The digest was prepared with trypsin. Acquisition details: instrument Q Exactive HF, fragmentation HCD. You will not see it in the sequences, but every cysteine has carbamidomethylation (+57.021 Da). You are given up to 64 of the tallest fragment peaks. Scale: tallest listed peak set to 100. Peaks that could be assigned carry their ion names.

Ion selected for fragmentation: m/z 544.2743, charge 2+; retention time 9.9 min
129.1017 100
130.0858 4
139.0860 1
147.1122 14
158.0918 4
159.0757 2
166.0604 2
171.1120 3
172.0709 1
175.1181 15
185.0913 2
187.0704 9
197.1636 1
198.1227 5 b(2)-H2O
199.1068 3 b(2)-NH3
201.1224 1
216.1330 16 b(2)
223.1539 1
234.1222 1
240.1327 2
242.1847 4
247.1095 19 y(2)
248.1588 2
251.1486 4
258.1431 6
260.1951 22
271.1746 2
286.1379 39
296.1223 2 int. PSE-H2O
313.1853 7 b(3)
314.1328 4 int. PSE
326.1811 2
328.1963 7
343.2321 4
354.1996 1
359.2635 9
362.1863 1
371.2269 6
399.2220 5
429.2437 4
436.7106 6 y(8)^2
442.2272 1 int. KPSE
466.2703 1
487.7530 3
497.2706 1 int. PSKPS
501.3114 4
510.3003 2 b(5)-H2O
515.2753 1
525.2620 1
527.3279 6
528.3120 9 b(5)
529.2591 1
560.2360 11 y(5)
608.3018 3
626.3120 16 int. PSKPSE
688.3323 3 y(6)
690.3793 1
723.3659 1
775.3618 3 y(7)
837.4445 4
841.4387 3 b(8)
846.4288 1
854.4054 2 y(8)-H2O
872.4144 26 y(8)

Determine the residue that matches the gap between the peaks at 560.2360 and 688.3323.
The separation is 128.0963, consistent with lysine (K) at residue mass 128.0950.

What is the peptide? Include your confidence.
SKPSKPSEPM [almost certain]

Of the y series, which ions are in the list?
y2, y5, y6, y7 and y8.